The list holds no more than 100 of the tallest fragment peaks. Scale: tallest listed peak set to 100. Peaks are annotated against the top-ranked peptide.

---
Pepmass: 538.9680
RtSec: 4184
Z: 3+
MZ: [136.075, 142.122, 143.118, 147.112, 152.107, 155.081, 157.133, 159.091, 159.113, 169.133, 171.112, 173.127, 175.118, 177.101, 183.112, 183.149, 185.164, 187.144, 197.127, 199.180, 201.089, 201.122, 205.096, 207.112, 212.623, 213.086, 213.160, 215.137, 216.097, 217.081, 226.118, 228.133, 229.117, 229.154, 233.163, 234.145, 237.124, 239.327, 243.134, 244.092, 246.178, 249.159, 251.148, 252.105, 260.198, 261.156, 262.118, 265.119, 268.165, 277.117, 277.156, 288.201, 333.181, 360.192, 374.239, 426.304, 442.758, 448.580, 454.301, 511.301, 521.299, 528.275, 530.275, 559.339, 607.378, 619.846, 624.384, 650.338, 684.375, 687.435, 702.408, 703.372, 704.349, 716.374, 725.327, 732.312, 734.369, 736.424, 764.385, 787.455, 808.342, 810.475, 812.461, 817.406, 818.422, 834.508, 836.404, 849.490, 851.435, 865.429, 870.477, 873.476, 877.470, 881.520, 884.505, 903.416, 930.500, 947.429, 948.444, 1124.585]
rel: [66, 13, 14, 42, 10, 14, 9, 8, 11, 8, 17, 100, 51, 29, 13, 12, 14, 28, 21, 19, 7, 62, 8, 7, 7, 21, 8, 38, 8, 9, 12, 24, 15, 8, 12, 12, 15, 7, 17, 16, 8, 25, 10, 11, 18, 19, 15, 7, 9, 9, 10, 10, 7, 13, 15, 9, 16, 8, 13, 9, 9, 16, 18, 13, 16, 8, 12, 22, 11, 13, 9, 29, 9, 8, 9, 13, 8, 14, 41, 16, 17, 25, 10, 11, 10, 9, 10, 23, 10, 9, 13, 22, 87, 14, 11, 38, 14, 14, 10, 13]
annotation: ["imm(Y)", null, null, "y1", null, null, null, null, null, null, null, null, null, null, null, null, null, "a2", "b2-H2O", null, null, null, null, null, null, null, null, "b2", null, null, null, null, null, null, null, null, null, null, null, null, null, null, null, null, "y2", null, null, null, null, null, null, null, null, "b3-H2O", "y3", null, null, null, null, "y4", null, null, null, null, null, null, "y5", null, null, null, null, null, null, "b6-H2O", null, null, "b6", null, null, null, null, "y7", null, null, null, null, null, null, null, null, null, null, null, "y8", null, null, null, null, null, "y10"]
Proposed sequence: LTYLNEASVLHNLK (confidence 0.99)
Mods: none; Formula: C73H119N19O22; Calculated monoisotopic mass: 1613.8777 Da; Mass error: +2.8 ppm; Matched intensity: 19%; Bond coverage: 9 of 13; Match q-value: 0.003; Precursor neutral mass: 1613.882 Da; Specificity: one end was not made by the enzyme; Order not fixed by the main ion series: L1-T2, Y3-L4, N5-E6, S8-V9

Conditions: Experimental condition: organism: Diploria labyrinthiformis; material: coral nubbin (tissue with skeleton). For digestion, trypsin was used. Acquisition was done on Orbitrap Fusion Lumos.